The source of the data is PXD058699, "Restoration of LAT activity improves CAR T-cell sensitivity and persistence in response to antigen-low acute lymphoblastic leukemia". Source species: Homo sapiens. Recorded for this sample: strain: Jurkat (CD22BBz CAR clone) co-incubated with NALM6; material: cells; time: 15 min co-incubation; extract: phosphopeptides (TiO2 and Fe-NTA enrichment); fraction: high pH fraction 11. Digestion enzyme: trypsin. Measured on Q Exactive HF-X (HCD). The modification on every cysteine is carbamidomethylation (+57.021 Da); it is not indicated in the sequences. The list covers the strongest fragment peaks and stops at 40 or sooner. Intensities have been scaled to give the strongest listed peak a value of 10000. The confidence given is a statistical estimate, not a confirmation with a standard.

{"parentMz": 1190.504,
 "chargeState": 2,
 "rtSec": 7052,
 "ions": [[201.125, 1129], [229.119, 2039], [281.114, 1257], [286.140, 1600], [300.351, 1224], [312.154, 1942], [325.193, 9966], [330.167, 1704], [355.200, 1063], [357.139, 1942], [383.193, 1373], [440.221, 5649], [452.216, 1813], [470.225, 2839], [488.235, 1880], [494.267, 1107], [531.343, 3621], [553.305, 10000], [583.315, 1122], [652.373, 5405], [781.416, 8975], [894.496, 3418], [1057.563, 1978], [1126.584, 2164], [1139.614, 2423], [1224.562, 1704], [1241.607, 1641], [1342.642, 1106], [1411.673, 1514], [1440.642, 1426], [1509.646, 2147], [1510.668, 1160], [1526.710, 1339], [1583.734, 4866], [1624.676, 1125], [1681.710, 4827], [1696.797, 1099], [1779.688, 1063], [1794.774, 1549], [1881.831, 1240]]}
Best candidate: IDTASLGDS(+79.97)TDS(+79.97)YIEVLDGSR(+6.02), probability 0.95
Calculated mass: 2378.9863 Da
Explained intensity: 74%
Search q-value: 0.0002
Residues the ladder does not order: I1-D2, A4-S5, G7-S9, T10-D11, G19-R21
Peaks accounted for:
- y5, 553.31
- y3, 325.19
- y7, 781.42
- y4, 440.22
- y6, 652.37
- y15-H3PO4, 1681.71
- y8, 894.50
- b5-H2O, 470.23
- y10-H3PO4, 1126.58
- y13-H3PO4, 1509.65
- b2, 229.12
- y9, 1057.56
- b3-H2O, 312.15
- b5, 488.24
- b3, 330.17
- y10, 1224.56
- y11-H3PO4, 1241.61
- internal LGD, 286.14
- y12, 1440.64
- b4-H2O, 383.19
- y17-H3PO4, 1881.83
- a2, 201.13
- y14-H3PO4, 1624.68
- b6-H2O, 583.32
- y15, 1779.69